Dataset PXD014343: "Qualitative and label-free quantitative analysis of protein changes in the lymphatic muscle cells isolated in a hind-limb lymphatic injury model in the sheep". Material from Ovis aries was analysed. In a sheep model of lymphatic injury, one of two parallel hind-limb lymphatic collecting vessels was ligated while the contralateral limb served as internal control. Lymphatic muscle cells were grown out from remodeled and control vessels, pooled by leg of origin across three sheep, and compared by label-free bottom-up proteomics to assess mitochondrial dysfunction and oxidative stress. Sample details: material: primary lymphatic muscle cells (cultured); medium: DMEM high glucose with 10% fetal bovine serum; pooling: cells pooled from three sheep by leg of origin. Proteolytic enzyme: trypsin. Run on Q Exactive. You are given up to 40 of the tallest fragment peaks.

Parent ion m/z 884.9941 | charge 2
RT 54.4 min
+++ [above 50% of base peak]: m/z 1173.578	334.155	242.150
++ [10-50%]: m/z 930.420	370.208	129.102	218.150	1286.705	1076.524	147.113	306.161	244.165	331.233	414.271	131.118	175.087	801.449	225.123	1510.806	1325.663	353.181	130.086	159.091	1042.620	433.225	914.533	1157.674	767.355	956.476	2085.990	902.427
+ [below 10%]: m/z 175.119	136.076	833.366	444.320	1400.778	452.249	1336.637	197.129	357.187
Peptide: LQQLEDKLNNELLAK (very high, 99%)
Mods: none
Monoisotopic mass: 1767.9731 Da
Precursor mass error: +0.3 ppm
Measured neutral mass: 1767.974 Da
Residues the ladder does not order: L1-Q2, N9-E11
Matched peaks:
* 147.113 = y1
* 218.150 = y2
* 331.233 = y3
* 444.320 = y4
* 801.449 = y7
* 914.533 = y8
* 1042.620 = y9
* 1157.674 = y10
* 1286.705 = y11
* 242.150 = b2
* 370.208 = b3
* 1325.663 = b11
* 129.102 = y1-H2O
* 130.086 = y1-NH3
* 1510.806 = y13-NH3
* 225.123 = b2-NH3
* 353.181 = b3-NH3